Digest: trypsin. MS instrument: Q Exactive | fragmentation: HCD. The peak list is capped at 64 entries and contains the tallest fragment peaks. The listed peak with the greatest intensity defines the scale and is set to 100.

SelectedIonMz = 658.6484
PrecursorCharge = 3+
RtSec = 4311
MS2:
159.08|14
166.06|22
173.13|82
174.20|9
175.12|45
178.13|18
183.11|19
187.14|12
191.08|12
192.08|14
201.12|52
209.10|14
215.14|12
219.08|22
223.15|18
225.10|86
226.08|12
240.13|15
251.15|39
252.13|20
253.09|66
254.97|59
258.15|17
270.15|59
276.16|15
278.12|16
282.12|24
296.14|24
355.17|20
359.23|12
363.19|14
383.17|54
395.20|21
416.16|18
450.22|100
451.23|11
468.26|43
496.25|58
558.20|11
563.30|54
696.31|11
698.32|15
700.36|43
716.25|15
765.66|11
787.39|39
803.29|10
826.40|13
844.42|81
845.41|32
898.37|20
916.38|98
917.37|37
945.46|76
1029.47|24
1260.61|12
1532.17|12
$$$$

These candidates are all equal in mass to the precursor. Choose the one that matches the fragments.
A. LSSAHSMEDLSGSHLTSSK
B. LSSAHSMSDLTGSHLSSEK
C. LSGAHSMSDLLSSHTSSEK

Best fit: B

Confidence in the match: high
Annotation:
int SA: 159.08
a2: 173.13
b2-H2O: 183.11
int LT-CO: 187.14
int SM-CO: 191.08
b2: 201.12
int AH: 209.10
int LT: 215.14
int SM: 219.08
int HL-CO: 223.15
int HS: 225.10
int HL: 251.15
y2-H2O: 258.15
b3-H2O: 270.15
y2: 276.16
int SAH-H2O: 278.12
int GSH: 282.12
int SAH: 296.14
y3: 363.19
int SSAH: 383.17
int GSHL: 395.20
y4: 450.22
a5: 468.26
b5: 496.25
y5: 563.30
y6: 700.36
y7: 787.39
y8: 844.42
b9-H2O: 898.37
b9: 916.38
y9: 945.46
b10: 1029.47
y12: 1260.61